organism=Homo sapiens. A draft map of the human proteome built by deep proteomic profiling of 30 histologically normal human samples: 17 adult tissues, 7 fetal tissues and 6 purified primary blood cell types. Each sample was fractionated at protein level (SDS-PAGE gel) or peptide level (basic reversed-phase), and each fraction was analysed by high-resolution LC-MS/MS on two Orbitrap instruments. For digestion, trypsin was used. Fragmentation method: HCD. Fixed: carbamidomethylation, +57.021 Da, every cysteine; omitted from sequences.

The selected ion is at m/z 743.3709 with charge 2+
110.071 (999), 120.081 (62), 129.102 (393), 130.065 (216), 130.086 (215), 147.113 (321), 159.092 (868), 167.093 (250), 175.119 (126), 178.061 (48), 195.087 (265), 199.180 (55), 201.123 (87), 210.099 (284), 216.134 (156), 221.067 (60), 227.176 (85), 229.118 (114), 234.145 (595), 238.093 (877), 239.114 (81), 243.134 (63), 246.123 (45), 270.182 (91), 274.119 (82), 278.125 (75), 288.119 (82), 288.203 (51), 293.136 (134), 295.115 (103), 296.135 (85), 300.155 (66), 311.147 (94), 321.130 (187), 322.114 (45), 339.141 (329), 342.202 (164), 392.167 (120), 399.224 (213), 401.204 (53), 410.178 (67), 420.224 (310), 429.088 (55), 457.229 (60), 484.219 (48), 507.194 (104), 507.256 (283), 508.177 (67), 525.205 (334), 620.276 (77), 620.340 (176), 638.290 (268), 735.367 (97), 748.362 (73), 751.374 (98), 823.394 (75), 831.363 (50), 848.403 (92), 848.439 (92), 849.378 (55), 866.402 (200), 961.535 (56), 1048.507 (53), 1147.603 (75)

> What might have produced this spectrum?
[Carbamyl]-GHTADLLDLSWSK (prob. 0.99)

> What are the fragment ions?
110.071	imm H
129.102	y(1)-H2O
130.086	y(1)-NH3
147.113	y(1)
159.092	imm W
199.180	LL-CO internal
201.123	LS internal
210.099	a(2)
216.134	y(2)-H2O
227.176	LL internal
229.118	DL internal
234.145	y(2)
238.093	b(2)
239.114	HT internal
246.123	SW-CO internal
274.119	SW internal
288.119	TAD internal
300.155	ADL internal
311.147	a(3)
321.130	b(3)-H2O
339.141	b(3)
342.202	DLL internal
392.167	b(4)-H2O
401.204	TADL internal
410.178	b(4)
420.224	y(3)
457.229	DLLD internal
507.194	b(5)-H2O
507.256	y(4)
525.205	b(5)
620.276	b(6)-H2O
620.340	y(5)
638.290	b(6)
735.367	y(6)
751.374	b(7)
866.402	b(8)
961.535	y(8)
1048.507	b(10)-H2O
1147.603	y(10)